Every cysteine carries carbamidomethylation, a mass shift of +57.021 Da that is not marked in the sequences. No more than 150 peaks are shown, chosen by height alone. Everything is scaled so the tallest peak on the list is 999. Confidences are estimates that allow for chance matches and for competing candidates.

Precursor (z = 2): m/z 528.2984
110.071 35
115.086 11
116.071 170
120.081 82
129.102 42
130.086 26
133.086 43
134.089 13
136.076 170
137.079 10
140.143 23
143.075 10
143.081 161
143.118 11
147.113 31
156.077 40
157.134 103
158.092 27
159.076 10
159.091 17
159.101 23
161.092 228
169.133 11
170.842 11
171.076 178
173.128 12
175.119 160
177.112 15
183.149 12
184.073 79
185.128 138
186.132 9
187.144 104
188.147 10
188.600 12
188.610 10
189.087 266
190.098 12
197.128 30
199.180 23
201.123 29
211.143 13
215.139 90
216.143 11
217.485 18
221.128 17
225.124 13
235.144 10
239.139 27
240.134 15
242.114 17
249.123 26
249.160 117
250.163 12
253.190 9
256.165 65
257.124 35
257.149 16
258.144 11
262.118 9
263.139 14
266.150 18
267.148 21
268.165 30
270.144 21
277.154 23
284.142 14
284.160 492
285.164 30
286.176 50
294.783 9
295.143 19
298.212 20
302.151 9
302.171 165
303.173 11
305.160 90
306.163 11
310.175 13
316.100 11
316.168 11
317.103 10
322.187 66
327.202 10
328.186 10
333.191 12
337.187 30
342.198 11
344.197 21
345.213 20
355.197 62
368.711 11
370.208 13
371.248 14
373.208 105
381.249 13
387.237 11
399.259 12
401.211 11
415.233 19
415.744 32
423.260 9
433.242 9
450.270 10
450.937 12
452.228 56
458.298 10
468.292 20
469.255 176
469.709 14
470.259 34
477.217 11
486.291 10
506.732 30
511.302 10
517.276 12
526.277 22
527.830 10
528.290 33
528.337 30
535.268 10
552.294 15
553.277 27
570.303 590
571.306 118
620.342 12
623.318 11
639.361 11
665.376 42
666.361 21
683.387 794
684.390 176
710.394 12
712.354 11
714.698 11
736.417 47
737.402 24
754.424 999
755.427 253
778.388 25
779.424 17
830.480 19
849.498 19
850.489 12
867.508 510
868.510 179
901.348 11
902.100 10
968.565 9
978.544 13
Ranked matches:
- STLALTFFR - high, 99%
Modified residues: none
Cleavages seen: 7 of 8
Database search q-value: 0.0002
Neutral mass: 1054.582 Da
Interpreted peaks: 175.119 y1, 322.187 y2, 469.255 y3, 570.303 y4, 683.387 y5, 342.198 y5(2+), 754.424 y6, 867.508 y7, 189.087 b2, 302.171 b3, 373.208 b4, 486.291 b5, 158.092 y1-17, 305.160 y2-17, 452.228 y3-17, 552.294 y4-18, 553.277 y4-17, 665.376 y5-18, 666.361 y5-17, 333.191 y5-18(2+), 736.417 y6-18, 737.402 y6-17, 368.711 y6-18(2+), 849.498 y7-18, 850.489 y7-17, 171.076 b2-18, 284.160 b3-18, 355.197 b4-18, 161.092 a2, 345.213 a4, 458.298 a5, 157.134 internal-LA-28, 185.128 internal-LA, 187.144 internal-TL-28, 197.128 internal-TL-18, 215.139 internal-TL, 221.128 internal-TF-28, 249.123 internal-TF, 267.148 internal-FF-28, 268.165 internal-TLA-18, 286.176 internal-TLA, 295.143 internal-FF, 298.212 internal-LAL, 399.259 internal-TLAL, 433.242 internal-ALTF, 120.081 imm. F, 186.132 internal-LA+i, 188.147 internal-TL-28+i, 216.143 internal-TL+i, 285.164 b3-18+i, 303.173 b3+i, 306.163 y2-17+i, 470.259 y3+i, 571.306 y4+i, 684.390 y5+i, 755.427 y6+i, 868.510 y7+i

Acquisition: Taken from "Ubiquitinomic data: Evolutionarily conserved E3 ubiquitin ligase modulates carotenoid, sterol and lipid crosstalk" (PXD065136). Material from Phaffia rhodozyma was analysed. The study asks how the E3 ubiquitin ligase PTR1 regulates carotenoid, sterol and lipid metabolism in the astaxanthin-producing yeast Xanthophyllomyces dendrorhous. Ubiquitinated peptides from wild-type strain CBS 6938 cells were compared with those from a PTR1-disrupted mutant. Conditions of this sample: strain: CBS 6938; genotype: wild type; material: cells; time: 12 h culture; extract: K-ε-GG ubiquitin remnant peptide enrichment. Enzyme: trypsin. The measurements used Q Exactive HF-X as the mass spectrometer and HCD for fragmentation.